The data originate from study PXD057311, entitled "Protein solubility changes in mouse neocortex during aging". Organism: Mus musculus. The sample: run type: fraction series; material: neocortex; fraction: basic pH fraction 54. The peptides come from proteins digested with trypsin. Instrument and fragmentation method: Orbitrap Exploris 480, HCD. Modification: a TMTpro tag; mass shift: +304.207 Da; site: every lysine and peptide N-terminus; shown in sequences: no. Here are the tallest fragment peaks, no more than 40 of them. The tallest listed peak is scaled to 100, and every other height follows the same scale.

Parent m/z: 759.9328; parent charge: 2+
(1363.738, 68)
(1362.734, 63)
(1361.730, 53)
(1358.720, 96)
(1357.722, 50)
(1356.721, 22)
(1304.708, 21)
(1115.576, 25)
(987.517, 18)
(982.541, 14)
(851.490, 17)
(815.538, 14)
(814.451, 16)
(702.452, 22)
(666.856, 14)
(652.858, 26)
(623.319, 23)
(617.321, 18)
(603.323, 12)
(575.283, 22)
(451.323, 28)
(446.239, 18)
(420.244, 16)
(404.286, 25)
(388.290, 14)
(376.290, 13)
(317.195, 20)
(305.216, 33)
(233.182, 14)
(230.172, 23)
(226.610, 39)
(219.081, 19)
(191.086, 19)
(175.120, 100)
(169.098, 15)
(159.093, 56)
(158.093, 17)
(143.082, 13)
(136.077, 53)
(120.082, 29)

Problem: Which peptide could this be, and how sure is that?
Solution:
1. VQGLLEEEAAR - 99%

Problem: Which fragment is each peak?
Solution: 158.09: y1-NH3; 175.12: y1; 305.22: whole tag; 317.20: y3; 376.29: a1; 404.29: b1; 446.24: y4; 575.28: y5; 702.45: b4; 815.54: b5; 987.52: y9; 1115.58: y10

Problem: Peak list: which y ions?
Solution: y1, y3, y4, y5, y9 and y10.

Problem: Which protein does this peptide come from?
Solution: Sterile alpha motif domain-containing protein 1 (Samd1, D3YXK1), residues 254 to 264.

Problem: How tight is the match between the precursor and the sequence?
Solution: The calculated m/z is 759.9260, so the error is +9.0 ppm.

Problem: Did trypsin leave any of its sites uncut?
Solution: None.